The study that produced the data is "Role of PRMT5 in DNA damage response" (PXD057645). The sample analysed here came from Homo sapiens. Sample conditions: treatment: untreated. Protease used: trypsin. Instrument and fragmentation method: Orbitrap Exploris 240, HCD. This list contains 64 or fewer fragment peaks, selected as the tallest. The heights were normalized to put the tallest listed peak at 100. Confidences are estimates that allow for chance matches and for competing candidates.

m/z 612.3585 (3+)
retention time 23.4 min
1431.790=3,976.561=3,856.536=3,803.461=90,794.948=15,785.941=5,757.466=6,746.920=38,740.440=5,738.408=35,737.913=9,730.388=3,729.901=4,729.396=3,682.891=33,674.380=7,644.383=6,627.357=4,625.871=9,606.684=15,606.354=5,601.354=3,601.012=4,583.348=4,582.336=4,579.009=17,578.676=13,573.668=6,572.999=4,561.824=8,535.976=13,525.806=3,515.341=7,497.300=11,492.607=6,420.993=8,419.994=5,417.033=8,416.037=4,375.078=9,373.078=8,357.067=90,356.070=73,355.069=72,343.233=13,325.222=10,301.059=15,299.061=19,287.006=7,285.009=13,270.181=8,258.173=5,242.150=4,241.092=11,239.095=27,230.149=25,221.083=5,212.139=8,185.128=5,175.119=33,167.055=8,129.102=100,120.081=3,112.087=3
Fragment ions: 175.119 y1, 515.341 y4, 258.173 y4++, 644.383 y5, 757.466 y6, 856.536 y7, 497.300 y8++, 561.824 y9++, 625.871 y10++, 682.891 y11++, 746.920 y12++, 803.461 y13++, 535.976 y13+++, 578.676 y14+++, 230.149 b2, 343.233 b3, 627.357 y5-NH3, 740.440 y6-NH3, 976.561 y8-NH3, 674.380 y11-NH3++, 737.913 y12-H2O++, 738.408 y12-NH3++, 794.948 y13-NH3++, 212.139 b2-H2O, 325.222 b3-H2O, 606.354 parent-H2O+++, 606.684 parent-NH3+++, 185.128 internal AL, 242.150 internal LQ, 112.087 imm R-NH3, 579.009 y14+++ 13C
Putative peptide: TKLQNKEHVIEALRR (99%)
PTMs: none
Formula: C79H139N27O23
Calculated mass: 1834.0537 Da
Explained intensity: 46%
Protein: Large ribosomal subunit protein uL16 (RPL10, P27635)
Protein positions: 140-154
Protein's organism: Homo sapiens
Precursor neutral mass: 1834.054 Da